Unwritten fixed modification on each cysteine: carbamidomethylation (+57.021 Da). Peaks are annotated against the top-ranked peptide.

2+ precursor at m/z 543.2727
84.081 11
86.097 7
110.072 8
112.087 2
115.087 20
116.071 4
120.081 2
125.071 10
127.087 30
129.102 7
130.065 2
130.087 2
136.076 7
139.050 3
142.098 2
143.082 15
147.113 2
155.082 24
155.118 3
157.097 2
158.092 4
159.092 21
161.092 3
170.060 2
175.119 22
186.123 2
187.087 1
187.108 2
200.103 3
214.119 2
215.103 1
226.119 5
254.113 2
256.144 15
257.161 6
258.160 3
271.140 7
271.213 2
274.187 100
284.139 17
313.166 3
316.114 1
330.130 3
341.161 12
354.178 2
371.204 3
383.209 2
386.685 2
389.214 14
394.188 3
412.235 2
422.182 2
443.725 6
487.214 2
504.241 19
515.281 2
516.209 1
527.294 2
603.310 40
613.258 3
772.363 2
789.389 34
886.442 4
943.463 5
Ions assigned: y1 +R at 175.119, y2 +V at 274.187, y3 +D at 389.214, y4 +D at 504.241, y5 +V at 603.310, y6 +W at 789.389, y7 +P at 886.442, y7++ at 443.725, y8 +G at 943.463, b2 +AA at 143.082, b3 +G at 200.103, y1-NH3 at 158.092, y2-NH3 at 257.161, y3-H2O at 371.204, y4-NH3 at 487.214, y6-NH3 at 772.363, y6-NH3++ at 386.685, b2-H2O at 125.071, a2 at 115.087, int. GP-CO at 127.087, int. GP at 155.082, int. VD-CO at 187.108, int. VD at 215.103, int. AGP at 226.119, int. PW-CO at 256.144, int. PW at 284.139, int. VDD at 330.130, int. GPW at 341.161, int. PWV at 383.209, int. WVDD at 516.209, int. PWVDD at 613.258, imm(R-NH3) at 112.087, imm(W) at 159.092
Assignment: AAGPWVDDVR (99%)
Mods: none
Calculated mass: 1084.5302 Da
Bonds covered: 8 of 9
Protein match: Aerobic glycerol-3-phosphate dehydrogenase (glpD, Q99UH2)
Residues: 229-238
Organism: Staphylococcus aureus
Termini: one end was not made by the enzyme
Residues the ladder does not order: none

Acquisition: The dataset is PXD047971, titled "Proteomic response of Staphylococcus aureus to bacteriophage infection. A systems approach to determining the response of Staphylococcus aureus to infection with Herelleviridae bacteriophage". Source species: Staphylococcus aureus. The study asks how a phage-resistant clinical Staphylococcus aureus strain of sequence type 239 responds to infection with a Herelleviridae phage. Exponential cultures were either infected with phage vB_SauM-515A1 at MOI 10 or left uninfected for 30 min, in three biological replicates, and analysed by proteomics alongside transcriptomics. Recorded for this sample: strain: SA191REV (sequence type 239); material: cells; medium: LB. Proteins were digested with trypsin. The measurements were made on Q Exactive HF.